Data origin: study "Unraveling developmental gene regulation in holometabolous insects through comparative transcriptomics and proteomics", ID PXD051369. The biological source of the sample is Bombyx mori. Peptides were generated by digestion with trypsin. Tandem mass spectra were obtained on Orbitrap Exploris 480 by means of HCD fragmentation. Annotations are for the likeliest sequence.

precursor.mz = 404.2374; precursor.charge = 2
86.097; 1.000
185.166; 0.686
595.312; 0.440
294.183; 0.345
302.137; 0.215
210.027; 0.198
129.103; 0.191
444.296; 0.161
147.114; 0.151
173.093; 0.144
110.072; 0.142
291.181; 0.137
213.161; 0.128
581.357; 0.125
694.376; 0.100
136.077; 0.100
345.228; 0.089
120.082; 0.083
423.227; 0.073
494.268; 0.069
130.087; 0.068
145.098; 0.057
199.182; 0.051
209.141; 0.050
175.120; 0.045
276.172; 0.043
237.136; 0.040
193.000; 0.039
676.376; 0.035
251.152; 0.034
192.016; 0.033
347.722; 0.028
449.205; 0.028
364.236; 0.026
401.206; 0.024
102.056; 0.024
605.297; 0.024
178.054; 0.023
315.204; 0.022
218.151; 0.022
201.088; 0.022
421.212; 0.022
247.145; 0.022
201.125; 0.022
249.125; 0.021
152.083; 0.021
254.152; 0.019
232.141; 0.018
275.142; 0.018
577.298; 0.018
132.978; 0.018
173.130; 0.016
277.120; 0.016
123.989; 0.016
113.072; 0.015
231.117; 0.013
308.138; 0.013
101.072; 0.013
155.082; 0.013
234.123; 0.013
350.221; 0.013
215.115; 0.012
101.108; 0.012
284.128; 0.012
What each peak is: 147.11 -> y1 +K | 294.18 -> y2 +F | 423.23 -> y3 +E | 494.27 -> y4 +A | 595.31 -> y5 +T | 694.38 -> y6 +V | 213.16 -> b2 +LV | 129.10 -> y1-18 | 130.09 -> y1-17 | 276.17 -> y2-18 | 577.30 -> y5-18 | 676.38 -> y6-18 | 185.17 -> a2 | 145.10 -> internal-TA-28 | 155.08 -> internal-TA-18 | 173.09 -> internal-TA | 173.13 -> internal-VT-28 | 201.09 -> internal-AE | 201.13 -> internal-VT | 249.13 -> internal-EF-28 | 277.12 -> internal-EF | 284.13 -> internal-TAE-18 | 302.14 -> internal-TAE | 401.21 -> internal-VTAE | 449.21 -> internal-TAEF | 86.10 -> Imm-L/I | 101.11 -> Imm-K | 102.06 -> Imm-E | 120.08 -> Imm-F
Leading candidate: LVTAEFK - 0.99
Modified residues: none | Chemical formula: C38H62N8O11 | Monoisotopic mass: 806.4538 Da | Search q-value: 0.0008 | Neutral mass: 806.460 Da | Order taken from the database: none